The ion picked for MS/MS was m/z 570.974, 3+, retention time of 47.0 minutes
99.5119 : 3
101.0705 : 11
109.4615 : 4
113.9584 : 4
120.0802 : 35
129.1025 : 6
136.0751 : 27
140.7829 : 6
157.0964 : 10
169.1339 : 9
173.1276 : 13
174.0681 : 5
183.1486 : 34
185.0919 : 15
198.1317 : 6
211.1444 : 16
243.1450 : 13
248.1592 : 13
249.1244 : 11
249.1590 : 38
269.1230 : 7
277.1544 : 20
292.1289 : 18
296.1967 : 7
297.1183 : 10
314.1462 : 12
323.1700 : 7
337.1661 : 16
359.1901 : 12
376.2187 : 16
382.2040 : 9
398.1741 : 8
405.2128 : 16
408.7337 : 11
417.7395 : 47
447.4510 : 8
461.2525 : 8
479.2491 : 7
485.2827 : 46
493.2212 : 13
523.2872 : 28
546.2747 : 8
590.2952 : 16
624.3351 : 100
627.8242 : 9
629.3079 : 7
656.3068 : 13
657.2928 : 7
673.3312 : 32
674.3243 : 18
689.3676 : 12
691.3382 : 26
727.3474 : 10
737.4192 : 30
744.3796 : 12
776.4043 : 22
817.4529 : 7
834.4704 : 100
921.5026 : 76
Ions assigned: 248.1592 y2 +TK, 376.2187 y3 +Q, 523.2872 y4 +F, 624.3351 y5 +T, 737.4192 y6 +I, 834.4704 y7 +P, 417.7395 y7^2, 921.5026 y8 +S, 461.2525 y8^2, 277.1544 b2 +IY, 405.2128 b3 +Q, 590.2952 b5 +GQ, 691.3382 b6 +T, 129.1025 y1-H2O, 359.1901 y3-NH3, 408.7337 y7-H2O^2, 673.3312 b6-H2O, 249.1590 a2, 157.0964 int SP-CO, 183.1486 int PI-CO, 185.0919 int SP, 211.1444 int PI, 249.1244 int TF, 292.1289 int YQ, 314.1462 int QGQ, 101.0705 imm Q, 120.0802 imm F, 136.0751 imm Y
Top candidate: IYQGQTVSPITFQTK
Assignment confidence: confident
Molecular formula: C78H123N19O24 | Matched intensity: 71% | Cleavages seen: 11 of 14 | Precursor neutral mass: 1709.900 Da

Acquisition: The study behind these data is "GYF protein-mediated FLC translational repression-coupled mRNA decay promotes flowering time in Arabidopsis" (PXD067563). Sample source (organism): Arabidopsis thaliana. Experimental condition: material: seedlings; time: 1 week old; genotype: wild type; treatment: GFP-Trap pull-down; extract: GFP-Trap immunoprecipitate, on-bead digest. Peptides were produced with trypsin as the protease. The instrument in this experiment was Orbitrap Eclipse; ions were fragmented by HCD.